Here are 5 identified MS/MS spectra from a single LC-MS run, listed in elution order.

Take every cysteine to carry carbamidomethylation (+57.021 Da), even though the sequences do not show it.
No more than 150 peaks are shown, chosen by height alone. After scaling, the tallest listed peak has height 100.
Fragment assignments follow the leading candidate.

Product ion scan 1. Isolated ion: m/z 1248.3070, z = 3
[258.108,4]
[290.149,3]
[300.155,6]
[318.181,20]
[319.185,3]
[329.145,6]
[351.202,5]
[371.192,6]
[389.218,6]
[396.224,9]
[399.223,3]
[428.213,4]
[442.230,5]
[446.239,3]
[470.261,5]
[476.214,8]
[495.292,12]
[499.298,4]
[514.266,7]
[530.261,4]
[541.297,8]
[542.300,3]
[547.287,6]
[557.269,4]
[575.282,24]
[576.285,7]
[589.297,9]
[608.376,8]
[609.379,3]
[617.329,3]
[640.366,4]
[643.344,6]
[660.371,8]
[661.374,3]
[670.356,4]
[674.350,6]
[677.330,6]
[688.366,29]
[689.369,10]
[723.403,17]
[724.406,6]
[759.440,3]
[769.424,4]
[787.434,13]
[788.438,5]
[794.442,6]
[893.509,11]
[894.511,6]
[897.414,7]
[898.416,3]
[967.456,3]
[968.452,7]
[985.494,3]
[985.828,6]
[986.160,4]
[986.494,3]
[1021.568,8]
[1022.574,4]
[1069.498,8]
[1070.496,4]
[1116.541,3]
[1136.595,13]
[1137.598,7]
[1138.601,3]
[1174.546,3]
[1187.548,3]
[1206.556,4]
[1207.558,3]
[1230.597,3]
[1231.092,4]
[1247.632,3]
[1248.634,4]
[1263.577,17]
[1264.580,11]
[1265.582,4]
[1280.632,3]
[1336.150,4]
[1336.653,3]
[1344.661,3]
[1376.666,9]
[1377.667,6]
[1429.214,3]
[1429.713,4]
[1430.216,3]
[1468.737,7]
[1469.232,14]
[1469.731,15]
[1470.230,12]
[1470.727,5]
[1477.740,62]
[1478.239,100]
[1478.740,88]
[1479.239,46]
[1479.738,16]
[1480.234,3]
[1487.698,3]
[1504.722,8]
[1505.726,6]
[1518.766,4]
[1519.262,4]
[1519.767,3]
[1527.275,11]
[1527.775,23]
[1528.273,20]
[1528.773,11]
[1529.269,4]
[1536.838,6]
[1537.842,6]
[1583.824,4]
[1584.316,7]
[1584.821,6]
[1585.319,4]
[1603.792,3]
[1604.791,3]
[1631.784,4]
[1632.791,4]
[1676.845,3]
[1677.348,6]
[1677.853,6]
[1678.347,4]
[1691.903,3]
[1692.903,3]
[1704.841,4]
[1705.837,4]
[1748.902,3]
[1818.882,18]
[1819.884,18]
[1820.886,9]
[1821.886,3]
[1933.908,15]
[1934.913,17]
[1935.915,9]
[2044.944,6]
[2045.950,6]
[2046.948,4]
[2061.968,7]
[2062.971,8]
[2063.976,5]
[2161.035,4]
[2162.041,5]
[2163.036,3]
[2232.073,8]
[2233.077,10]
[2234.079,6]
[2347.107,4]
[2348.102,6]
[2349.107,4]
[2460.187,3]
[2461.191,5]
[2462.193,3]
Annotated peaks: 351.20 (y3 +FGK); 514.27 (y4 +Y); 677.33 (y5 +Y); 897.41 (y7 +GY); 968.45 (y8 +A); 1069.50 (y9 +T); 1206.56 (y10 +H); 1263.58 (y11 +G); 1376.67 (y12 +I); 1504.72 (y13 +Q); 1603.79 (y14 +V); 1704.84 (y15 +T); 1818.88 (y16 +N); 1933.91 (y17 +N[+0.9840]); 967.46 (y17^2+); 2061.97 (y18 +Q); 2161.04 (y19 +V); 2232.07 (y20 +A); 1116.54 (y20^2+); 2347.11 (y21 +D); 2460.19 (y22 +L); 1230.60 (y22^2+); 1429.21 (y26^2+); 1477.74 (y27^2+ +P); 1527.28 (y28^2+ +V); 1583.82 (y29^2+ +I); 1676.85 (y31^2+ +GE); 318.18 (b3 +VFA); 389.22 (b4 +A); 446.24 (b5 +G); 575.28 (b6 +E); 688.37 (b7 +I); 787.43 (b8 +V); 476.21 (y8-NH3^2+); 1487.70 (y13-NH3); 2044.94 (y18-NH3); 1468.74 (y27-H2O^2+); 1469.23 (y27-NH3^2+); 1518.77 (y28-NH3^2+); 557.27 (b6-H2O); 670.36 (b7-H2O); 769.42 (b8-H2O); 547.29 (a6); 660.37 (a7); 759.44 (a8); 1247.63 (precursor^3+); 258.11 (AGE internal); 290.15 (FAA internal); 300.16 (GEI internal); 329.15 (AAGE internal); 371.19 (AGEI internal); 396.22 (PGLQ internal); 399.22 (GEIV internal); 495.29 (PGLQV internal); 608.38 (PGLQVL internal); 319.19 (b3 isotope); 576.29 (b6 isotope); 609.38 (PGLQVL internal isotope); 661.37 (a7 isotope); 689.37 (b7 isotope); 788.44 (b8 isotope); 898.42 (y7 isotope); 1070.50 (y9 isotope); 1207.56 (y10 isotope); 1231.09 (y22^2+ isotope); 1264.58 (y11 isotope); 1265.58 (y11 2nd isotope); 1377.67 (y12 isotope); 1429.71 (y26^2+ isotope); 1430.22 (y26^2+ 2nd isotope); 1469.73 (y27-NH3^2+ isotope); 1470.23 (y27-NH3^2+ 2nd isotope); 1470.73 (y27-NH3^2+ 3rd isotope); 1478.24 (y27^2+ isotope); 1478.74 (y27^2+ 2nd isotope); 1479.24 (y27^2+ 3rd isotope); 1505.73 (y13 isotope); 1519.26 (y28-NH3^2+ isotope); 1519.77 (y28-NH3^2+ 2nd isotope); 1527.78 (y28^2+ isotope); 1528.27 (y28^2+ 2nd isotope); 1528.77 (y28^2+ 3rd isotope); 1584.32 (y29^2+ isotope); 1584.82 (y29^2+ 2nd isotope); 1585.32 (y29^2+ 3rd isotope); 1604.79 (y14 isotope); 1677.35 (y31^2+ isotope); 1677.85 (y31^2+ 2nd isotope); 1678.35 (y31^2+ 3rd isotope); 1705.84 (y15 isotope); 1819.88 (y16 isotope); 1820.89 (y16 2nd isotope); 1821.89 (y16 3rd isotope); 1934.91 (y17 isotope); 1935.92 (y17 2nd isotope); 2045.95 (y18-NH3 isotope); 2046.95 (y18-NH3 2nd isotope); 2062.97 (y18 isotope); 2063.98 (y18 2nd isotope); 2162.04 (y19 isotope); 2163.04 (y19 2nd isotope); 2233.08 (y20 isotope); 2234.08 (y20 2nd isotope); 2348.10 (y21 isotope); 2349.11 (y21 2nd isotope); 2461.19 (y22 isotope); 2462.19 (y22 2nd isotope)
Candidate: VFAAGEIVPGLQVLDAVQN[+0.9840]NTVQIGHTAGYYYFGK selected as M+2 [0.85]
Mods: deamidation on N19
Monoisotopic mass: 3739.8886 Da
Cleavages seen: 26 of 34
Species: Cupriavidus necator

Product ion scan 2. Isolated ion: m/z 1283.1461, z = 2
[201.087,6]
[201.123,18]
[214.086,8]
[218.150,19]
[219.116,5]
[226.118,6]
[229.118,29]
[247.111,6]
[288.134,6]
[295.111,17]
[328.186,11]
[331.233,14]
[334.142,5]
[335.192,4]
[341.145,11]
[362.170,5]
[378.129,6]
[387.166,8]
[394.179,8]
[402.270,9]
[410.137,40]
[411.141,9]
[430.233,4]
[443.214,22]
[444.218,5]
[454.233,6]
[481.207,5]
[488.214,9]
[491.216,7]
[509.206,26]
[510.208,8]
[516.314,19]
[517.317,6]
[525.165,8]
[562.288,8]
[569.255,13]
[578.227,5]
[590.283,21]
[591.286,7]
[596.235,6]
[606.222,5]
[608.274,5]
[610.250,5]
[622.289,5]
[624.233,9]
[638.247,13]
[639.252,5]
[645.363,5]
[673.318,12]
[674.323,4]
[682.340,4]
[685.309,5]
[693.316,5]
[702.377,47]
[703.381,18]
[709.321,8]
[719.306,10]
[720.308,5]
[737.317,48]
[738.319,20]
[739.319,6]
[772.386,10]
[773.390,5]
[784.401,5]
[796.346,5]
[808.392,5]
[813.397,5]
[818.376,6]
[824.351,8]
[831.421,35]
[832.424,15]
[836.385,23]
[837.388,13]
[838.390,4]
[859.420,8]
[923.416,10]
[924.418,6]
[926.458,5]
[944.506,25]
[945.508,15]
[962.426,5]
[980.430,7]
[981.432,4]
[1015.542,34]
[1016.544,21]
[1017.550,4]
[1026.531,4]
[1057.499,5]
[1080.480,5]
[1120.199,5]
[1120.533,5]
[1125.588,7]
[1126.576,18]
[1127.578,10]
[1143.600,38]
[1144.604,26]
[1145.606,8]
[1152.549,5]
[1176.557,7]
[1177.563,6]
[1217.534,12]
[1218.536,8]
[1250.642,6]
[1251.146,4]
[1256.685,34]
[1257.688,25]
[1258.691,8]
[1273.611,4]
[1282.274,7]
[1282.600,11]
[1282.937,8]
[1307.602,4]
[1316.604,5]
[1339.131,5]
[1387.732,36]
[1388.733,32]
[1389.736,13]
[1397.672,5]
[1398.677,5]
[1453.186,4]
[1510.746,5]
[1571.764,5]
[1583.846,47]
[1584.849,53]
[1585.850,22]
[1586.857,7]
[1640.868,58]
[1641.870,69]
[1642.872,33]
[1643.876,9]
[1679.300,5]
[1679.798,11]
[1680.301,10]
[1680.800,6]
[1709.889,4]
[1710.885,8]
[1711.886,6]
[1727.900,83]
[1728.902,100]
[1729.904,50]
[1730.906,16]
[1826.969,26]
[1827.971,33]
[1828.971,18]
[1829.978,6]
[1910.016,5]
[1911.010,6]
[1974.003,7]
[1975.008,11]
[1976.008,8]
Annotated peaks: 218.15 (y2 +AK); 331.23 (y3 +I); 402.27 (y4 +A); 516.31 (y5 +N); 645.36 (y6 +E); 702.38 (y7 +G); 831.42 (y8 +E); 944.51 (y9 +L); 1015.54 (y10 +A); 1143.60 (y11 +Q); 1256.69 (y12 +I); 1387.73 (y13 +M); 1583.85 (y15 +PV); 1640.87 (y16 +G); 1727.90 (y17 +S); 1826.97 (y18 +V); 1974.00 (y19 +M[+15.9949]); 229.12 (b2 +DL); 328.19 (b3 +V); 443.21 (b4 +D); 590.28 (b5 +F); 737.32 (b6 +M[+15.9949]); 836.39 (b7 +V); 923.42 (b8 +S); 980.43 (b9 +G); 1176.56 (b11 +PV); 1307.60 (b12 +M); 1125.59 (y11-H2O); 1126.58 (y11-NH3); 1709.89 (y17-H2O); 1710.89 (y17-NH3); 1910.02 (y19-CH4SO); 673.32 (b6-CH4SO); 719.31 (b6-H2O); 772.39 (b7-CH4SO); 818.38 (b7-H2O); 859.42 (b8-CH4SO); 962.43 (b9-H2O); 201.12 (a2); 562.29 (a5); 709.32 (a6); 808.39 (a7); 219.12 (M[+15.9949]V-CO internal); 247.11 (M[+15.9949]V internal); 295.11 (FM[+15.9949] internal); 334.14 (M[+15.9949]VS internal); 362.17 (VDF internal); 394.18 (FM[+15.9949]V internal); 410.14 (DFM[+15.9949] internal); 509.21 (VDFM[+15.9949] internal); 411.14 (DFM[+15.9949] internal isotope); 444.22 (b4 isotope); 510.21 (VDFM[+15.9949] internal isotope); 517.32 (y5 isotope); 591.29 (b5 isotope); 674.32 (b6-CH4SO isotope); 703.38 (y7 isotope); 720.31 (b6-H2O isotope); 738.32 (b6 isotope); 739.32 (b6 2nd isotope); 773.39 (b7-CH4SO isotope); 832.42 (y8 isotope); 837.39 (b7 isotope); 838.39 (b7 2nd isotope); 924.42 (b8 isotope); 945.51 (y9 isotope); 981.43 (b9 isotope); 1016.54 (y10 isotope); 1017.55 (y10 2nd isotope); 1127.58 (y11-NH3 isotope); 1144.60 (y11 isotope); 1145.61 (y11 2nd isotope); 1177.56 (b11 isotope); 1257.69 (y12 isotope); 1258.69 (y12 2nd isotope); 1388.73 (y13 isotope); 1389.74 (y13 2nd isotope); 1584.85 (y15 isotope); 1585.85 (y15 2nd isotope); 1586.86 (y15 3rd isotope); 1641.87 (y16 isotope); 1642.87 (y16 2nd isotope); 1643.88 (y16 3rd isotope); 1711.89 (y17-NH3 isotope); 1728.90 (y17 isotope); 1729.90 (y17 2nd isotope); 1730.91 (y17 3rd isotope); 1827.97 (y18 isotope); 1828.97 (y18 2nd isotope); 1829.98 (y18 3rd isotope); 1911.01 (y19-CH4SO isotope); 1975.01 (y19 isotope); 1976.01 (y19 2nd isotope)
Candidate: DLVDFM[+15.9949]VSGPVMIQALEGENAIAK selected as M+2 [0.99]
Mods: oxidation on M6
Monoisotopic mass: 2562.2710 Da
Cleavages seen: 20 of 23
Species: Cupriavidus necator

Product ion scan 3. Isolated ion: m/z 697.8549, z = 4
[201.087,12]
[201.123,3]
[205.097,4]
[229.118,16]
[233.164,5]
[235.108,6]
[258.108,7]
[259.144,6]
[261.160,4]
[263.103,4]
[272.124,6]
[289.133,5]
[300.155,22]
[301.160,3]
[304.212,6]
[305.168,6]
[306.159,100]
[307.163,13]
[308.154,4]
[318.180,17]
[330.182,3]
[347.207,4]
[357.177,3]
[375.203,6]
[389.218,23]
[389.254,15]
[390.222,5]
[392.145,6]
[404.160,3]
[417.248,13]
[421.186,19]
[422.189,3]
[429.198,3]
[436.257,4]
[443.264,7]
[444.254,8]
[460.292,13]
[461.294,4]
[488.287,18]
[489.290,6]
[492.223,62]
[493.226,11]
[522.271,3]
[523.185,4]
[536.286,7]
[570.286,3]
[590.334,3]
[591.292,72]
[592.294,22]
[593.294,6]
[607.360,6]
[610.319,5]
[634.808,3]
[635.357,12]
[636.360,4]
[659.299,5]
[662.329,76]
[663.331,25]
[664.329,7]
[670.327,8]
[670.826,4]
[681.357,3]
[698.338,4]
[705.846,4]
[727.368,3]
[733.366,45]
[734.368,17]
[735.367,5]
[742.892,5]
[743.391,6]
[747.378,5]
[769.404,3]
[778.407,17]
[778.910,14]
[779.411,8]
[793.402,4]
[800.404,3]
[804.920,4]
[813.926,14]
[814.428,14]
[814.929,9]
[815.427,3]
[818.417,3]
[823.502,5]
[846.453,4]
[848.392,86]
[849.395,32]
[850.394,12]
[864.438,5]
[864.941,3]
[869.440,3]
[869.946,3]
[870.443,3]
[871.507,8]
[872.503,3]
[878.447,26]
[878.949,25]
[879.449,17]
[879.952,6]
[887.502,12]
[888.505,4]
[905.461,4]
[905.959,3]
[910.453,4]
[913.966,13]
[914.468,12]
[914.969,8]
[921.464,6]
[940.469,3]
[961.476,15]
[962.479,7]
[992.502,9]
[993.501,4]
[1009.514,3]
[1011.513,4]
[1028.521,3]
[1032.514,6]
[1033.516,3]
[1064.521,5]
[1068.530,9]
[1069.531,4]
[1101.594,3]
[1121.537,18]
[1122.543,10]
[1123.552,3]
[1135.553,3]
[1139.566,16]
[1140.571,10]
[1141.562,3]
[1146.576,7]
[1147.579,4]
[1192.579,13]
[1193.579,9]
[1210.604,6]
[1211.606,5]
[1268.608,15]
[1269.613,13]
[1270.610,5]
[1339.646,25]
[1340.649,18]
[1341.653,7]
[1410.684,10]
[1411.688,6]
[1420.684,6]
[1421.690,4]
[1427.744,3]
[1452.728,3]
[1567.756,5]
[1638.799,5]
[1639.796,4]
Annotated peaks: 306.16 (y2 +MR); 421.19 (y3 +D); 492.22 (y4 +A); 591.29 (y5 +V); 662.33 (y6 +A); 733.37 (y7 +A); 848.39 (y8 +D); 961.48 (y9 +L); 1032.51 (y10 +A); 417.25 (b4); 488.29 (b5 +A); 635.36 (b6 +F); 910.45 (b9 +GSM); 1009.51 (b10 +V); 1146.58 (b11 +H); 1427.74 (b14 +PAL); 742.89 (b15^2+ +G); 778.41 (b16^2+ +A); 813.93 (b17^2+ +A); 878.45 (b18^2+ +E); 913.97 (b19^2+ +A); 289.13 (y2-NH3); 404.16 (y3-NH3); 769.40 (b16-H2O^2+); 804.92 (b17-H2O^2+); 869.44 (b18-H2O^2+); 389.25 (a4); 460.29 (a5); 607.36 (a6); 201.09 (AE internal); 201.12 (LD-CO internal); 205.10 (GF internal); 229.12 (LD internal); 233.16 (FL-CO internal); 258.11 (DAA internal); 261.16 (FL internal); 272.12 (AAE internal); 300.16 (ALD internal); 318.18 (GFL internal); 357.18 (DAAV internal); 389.22 (GFLA internal); 429.20 (EALD internal); 301.16 (ALD internal isotope); 307.16 (y2 isotope); 390.22 (GFLA internal isotope); 422.19 (y3 isotope); 461.29 (a5 isotope); 489.29 (b5 isotope); 493.23 (y4 isotope); 592.29 (y5 isotope); 593.29 (y5 2nd isotope); 636.36 (b6 isotope); 663.33 (y6 isotope); 664.33 (y6 2nd isotope); 734.37 (y7 isotope); 735.37 (y7 2nd isotope); 743.39 (b15^2+ isotope); 778.91 (b16^2+ isotope); 779.41 (b16^2+ 2nd isotope); 814.43 (b17^2+ isotope); 814.93 (b17^2+ 2nd isotope); 815.43 (b17^2+ 3rd isotope); 849.40 (y8 isotope); 850.39 (y8 2nd isotope); 869.95 (b18-H2O^2+ isotope); 870.44 (b18-H2O^2+ 2nd isotope); 878.95 (b18^2+ isotope); 879.45 (b18^2+ 2nd isotope); 879.95 (b18^2+ 3rd isotope); 914.47 (b19^2+ isotope); 914.97 (b19^2+ 2nd isotope); 962.48 (y9 isotope); 1033.52 (y10 isotope); 1147.58 (b11 isotope)
Candidate: VGFLAFGSMVHPALGAAEALDAAVADMR selected as M+1 [0.99]
Mods: none
Monoisotopic mass: 2786.3884 Da
Cleavages seen: 19 of 27
Species: Cupriavidus necator

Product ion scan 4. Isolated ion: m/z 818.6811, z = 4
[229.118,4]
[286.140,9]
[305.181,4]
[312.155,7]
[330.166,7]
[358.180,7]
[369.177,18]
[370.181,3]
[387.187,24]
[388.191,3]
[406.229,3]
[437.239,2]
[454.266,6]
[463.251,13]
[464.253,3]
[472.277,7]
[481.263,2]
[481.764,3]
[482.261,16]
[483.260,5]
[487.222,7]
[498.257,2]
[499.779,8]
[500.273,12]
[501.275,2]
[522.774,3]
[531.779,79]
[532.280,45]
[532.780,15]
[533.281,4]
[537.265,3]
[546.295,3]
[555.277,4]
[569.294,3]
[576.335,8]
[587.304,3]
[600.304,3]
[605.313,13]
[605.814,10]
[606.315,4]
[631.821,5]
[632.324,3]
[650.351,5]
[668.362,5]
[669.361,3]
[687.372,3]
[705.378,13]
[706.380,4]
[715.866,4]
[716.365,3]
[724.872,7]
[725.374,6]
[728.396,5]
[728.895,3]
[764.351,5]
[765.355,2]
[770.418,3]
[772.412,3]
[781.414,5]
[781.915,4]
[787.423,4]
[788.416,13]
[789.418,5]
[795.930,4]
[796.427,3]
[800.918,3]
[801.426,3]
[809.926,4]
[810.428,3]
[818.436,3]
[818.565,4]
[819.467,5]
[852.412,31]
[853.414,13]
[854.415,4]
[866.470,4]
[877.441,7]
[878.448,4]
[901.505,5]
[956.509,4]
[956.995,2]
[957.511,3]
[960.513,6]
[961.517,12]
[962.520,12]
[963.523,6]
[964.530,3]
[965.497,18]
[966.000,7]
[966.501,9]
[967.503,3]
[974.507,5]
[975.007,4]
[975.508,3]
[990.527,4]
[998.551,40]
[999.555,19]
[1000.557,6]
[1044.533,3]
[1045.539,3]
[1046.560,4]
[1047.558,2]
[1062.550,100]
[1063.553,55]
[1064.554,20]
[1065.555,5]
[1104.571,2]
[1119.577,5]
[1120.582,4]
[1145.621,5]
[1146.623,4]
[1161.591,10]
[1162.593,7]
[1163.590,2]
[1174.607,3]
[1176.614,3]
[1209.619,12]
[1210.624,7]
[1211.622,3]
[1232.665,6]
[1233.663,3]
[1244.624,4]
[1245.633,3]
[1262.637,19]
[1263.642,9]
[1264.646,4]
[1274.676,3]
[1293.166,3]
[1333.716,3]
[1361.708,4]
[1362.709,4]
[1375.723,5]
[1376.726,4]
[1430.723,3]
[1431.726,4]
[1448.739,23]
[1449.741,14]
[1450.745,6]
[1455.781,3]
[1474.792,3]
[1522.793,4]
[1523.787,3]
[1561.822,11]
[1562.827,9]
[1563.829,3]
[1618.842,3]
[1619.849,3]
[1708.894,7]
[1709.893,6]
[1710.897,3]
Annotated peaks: 305.18 (y3 +SAK); 406.23 (y4 +T); 463.25 (y5 +G); 576.34 (y6 +L); 705.38 (y7 +E); 852.41 (y8 +M[+15.9949]); 965.50 (y9 +I); 1062.55 (y10 +P); 531.78 (y10^2+); 1209.62 (y11 +F); 605.31 (y11^2+); 286.14 (b3 +GLD); 387.19 (b4 +T); 500.27 (b5 +I); 587.30 (b6 +S); 787.42 (b8 +VT); 1455.78 (b14); 728.40 (b14^2+); 1618.84 (b15 +Y); 809.93 (b15^2+); 866.47 (b16^2+ +L); 974.51 (b18^2+ +TD); 1104.57 (b20^2+ +LF); 687.37 (y7-H2O); 788.42 (y8-CH4SO); 901.51 (y9-CH4SO); 998.55 (y10-CH4SO); 1044.53 (y10-H2O); 499.78 (y10-CH4SO^2+); 522.77 (y10-H2O^2+); 1145.62 (y11-CH4SO); 369.18 (b4-H2O); 482.26 (b5-H2O); 569.29 (b6-H2O); 668.36 (b7-H2O); 800.92 (b15-H2O^2+); 472.28 (a5); 229.12 (LD internal); 312.16 (LDT-H2O internal); 330.17 (LDT internal); 358.18 (PIM[+15.9949] internal); 487.22 (PIM[+15.9949]E internal); 600.30 (PIM[+15.9949]EL internal); 370.18 (b4-H2O isotope); 388.19 (b4 isotope); 464.25 (y5 isotope); 483.26 (b5-H2O isotope); 501.28 (b5 isotope); 532.28 (y10^2+ isotope); 532.78 (y10^2+ 2nd isotope); 533.28 (y10^2+ 3rd isotope); 605.81 (y11^2+ isotope); 606.32 (y11^2+ 2nd isotope); 669.36 (b7-H2O isotope); 706.38 (y7 isotope); 728.90 (b14^2+ isotope); 789.42 (y8-CH4SO isotope); 801.43 (b15-H2O^2+ isotope); 810.43 (b15^2+ isotope); 853.41 (y8 isotope); 854.42 (y8 2nd isotope); 966.50 (y9 isotope); 967.50 (y9 2nd isotope); 975.01 (b18^2+ isotope); 975.51 (b18^2+ 2nd isotope); 999.56 (y10-CH4SO isotope); 1000.56 (y10-CH4SO 2nd isotope); 1045.54 (y10-H2O isotope); 1063.55 (y10 isotope); 1064.55 (y10 2nd isotope); 1065.56 (y10 3rd isotope); 1146.62 (y11-CH4SO isotope); 1210.62 (y11 isotope); 1211.62 (y11 2nd isotope); 1619.85 (b15 isotope)
Candidate: GLDTISVTGNILRDYLTDLFPIM[+15.9949]ELGTSAK selected as M+2 [0.99]
Mods: oxidation on M23
Monoisotopic mass: 3268.6901 Da
Cleavages seen: 18 of 29
Species: Cupriavidus necator

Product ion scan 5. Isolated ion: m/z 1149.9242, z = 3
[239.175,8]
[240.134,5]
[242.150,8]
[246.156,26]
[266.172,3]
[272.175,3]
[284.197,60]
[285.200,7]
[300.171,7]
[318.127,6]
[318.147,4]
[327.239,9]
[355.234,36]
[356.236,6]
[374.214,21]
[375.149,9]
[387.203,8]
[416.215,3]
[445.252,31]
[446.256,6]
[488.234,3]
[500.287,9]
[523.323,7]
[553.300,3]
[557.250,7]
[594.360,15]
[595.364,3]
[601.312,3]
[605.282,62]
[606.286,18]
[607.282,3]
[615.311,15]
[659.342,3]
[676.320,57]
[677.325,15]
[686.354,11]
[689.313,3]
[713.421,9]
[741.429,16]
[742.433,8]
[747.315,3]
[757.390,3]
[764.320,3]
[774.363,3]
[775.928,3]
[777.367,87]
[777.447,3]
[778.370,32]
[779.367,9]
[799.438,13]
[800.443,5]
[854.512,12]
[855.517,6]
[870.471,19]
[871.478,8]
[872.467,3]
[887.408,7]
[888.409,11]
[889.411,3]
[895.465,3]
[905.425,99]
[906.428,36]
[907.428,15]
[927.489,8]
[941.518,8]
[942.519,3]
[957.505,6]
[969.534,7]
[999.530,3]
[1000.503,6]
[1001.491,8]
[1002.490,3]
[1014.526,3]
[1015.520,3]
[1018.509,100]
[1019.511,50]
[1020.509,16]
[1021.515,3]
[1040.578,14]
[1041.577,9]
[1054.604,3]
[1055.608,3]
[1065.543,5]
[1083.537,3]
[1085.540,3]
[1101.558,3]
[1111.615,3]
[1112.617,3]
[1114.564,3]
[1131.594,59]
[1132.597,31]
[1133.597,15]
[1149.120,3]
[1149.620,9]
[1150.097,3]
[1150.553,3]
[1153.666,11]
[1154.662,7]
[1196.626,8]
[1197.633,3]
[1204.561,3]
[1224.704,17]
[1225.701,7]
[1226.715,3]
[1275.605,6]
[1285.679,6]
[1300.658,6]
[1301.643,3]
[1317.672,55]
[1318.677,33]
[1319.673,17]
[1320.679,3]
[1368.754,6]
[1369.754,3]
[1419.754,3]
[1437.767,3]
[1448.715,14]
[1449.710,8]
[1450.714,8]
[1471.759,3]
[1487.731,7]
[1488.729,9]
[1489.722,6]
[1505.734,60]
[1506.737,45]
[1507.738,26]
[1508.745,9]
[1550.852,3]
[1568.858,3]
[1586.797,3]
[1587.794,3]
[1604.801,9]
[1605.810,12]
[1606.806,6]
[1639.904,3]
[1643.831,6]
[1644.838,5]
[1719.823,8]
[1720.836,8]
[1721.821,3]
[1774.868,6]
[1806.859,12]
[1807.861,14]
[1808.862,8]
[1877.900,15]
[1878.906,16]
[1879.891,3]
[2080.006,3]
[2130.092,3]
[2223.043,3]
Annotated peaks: 246.16 (y2 +AR); 374.21 (y3 +Q); 445.25 (y4 +A); 605.28 (y5 +C); 676.32 (y6 +A); 777.37 (y7 +T); 905.43 (y8 +Q); 1018.51 (y9 +L); 1131.59 (y10 +L); 1317.67 (y11 +W); 659.34 (y11^2+); 1448.72 (y12 +M); 1505.73 (y13 +G); 1604.80 (y14 +V); 1719.82 (y15 +D); 1806.86 (y16 +S); 1877.90 (y17 +A); 284.20 (b3 +GLL); 355.23 (b4 +A); 523.32 (b6 +PA); 594.36 (b7 +A); 741.43 (b8 +F); 854.51 (b9 +I); 969.53 (b10 +D); 1040.58 (b11 +A); 1153.67 (b12 +L); 1224.70 (b13 +A); 1368.75 (b15 +GS); 1568.86 (b17 +SI); 1639.90 (b18 +A); 887.41 (y8-H2O); 1000.50 (y9-H2O); 1001.49 (y9-NH3); 1114.56 (y10-NH3); 1487.73 (y13-H2O); 1586.80 (y14-H2O); 1437.77 (b16-H2O); 1550.85 (b17-H2O); 327.24 (a4); 240.13 (APA internal); 242.15 (LQ internal); 272.18 (WL-CO internal); 300.17 (WL internal); 318.13 (MW internal); 375.15 (GMW internal); 387.20 (PAAF internal); 488.23 (GMWL internal); 500.29 (PAAFI internal); 615.31 (PAAFID internal); 285.20 (b3 isotope); 356.24 (b4 isotope); 446.26 (y4 isotope); 595.36 (b7 isotope); 606.29 (y5 isotope); 677.33 (y6 isotope); 742.43 (b8 isotope); 778.37 (y7 isotope); 779.37 (y7 2nd isotope); 855.52 (b9 isotope); 888.41 (y8-H2O isotope); 889.41 (y8-H2O 2nd isotope); 906.43 (y8 isotope); 907.43 (y8 2nd isotope); 1002.49 (y9-NH3 isotope); 1019.51 (y9 isotope); 1020.51 (y9 2nd isotope); 1021.52 (y9 3rd isotope); 1041.58 (b11 isotope); 1132.60 (y10 isotope); 1133.60 (y10 2nd isotope); 1154.66 (b12 isotope); 1225.70 (b13 isotope); 1318.68 (y11 isotope); 1319.67 (y11 2nd isotope); 1320.68 (y11 3rd isotope); 1369.75 (b15 isotope); 1449.71 (y12 isotope); 1450.71 (y12 2nd isotope); 1488.73 (y13-H2O isotope); 1489.72 (y13-H2O 2nd isotope); 1506.74 (y13 isotope); 1507.74 (y13 2nd isotope); 1508.75 (y13 3rd isotope); 1587.79 (y14-H2O isotope); 1605.81 (y14 isotope); 1606.81 (y14 2nd isotope); 1720.84 (y15 isotope); 1807.86 (y16 isotope); 1808.86 (y16 2nd isotope); 1878.91 (y17 isotope)
Candidate: GLLAPAAFIDALAGSSIASDVGMWLLQTACAQAR selected as M+2 [0.99]
Mods: only the fixed ones
Monoisotopic mass: 3444.7534 Da
Cleavages seen: 27 of 33
Species: Cupriavidus necator

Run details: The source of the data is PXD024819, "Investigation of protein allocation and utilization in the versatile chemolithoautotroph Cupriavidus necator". Biological source: Cupriavidus necator H16. Sample conditions: strain: H16 (DSM 428); genome: GCA_000009285.2; material: whole cells; setting: chemostat steady state; medium: minimal medium, ammonium limitation (fructose carbon source); dilution rate: 0.20 per hour. Digested with trypsin. Mass spectrometer: Q Exactive HF. Fragmentation method: HCD.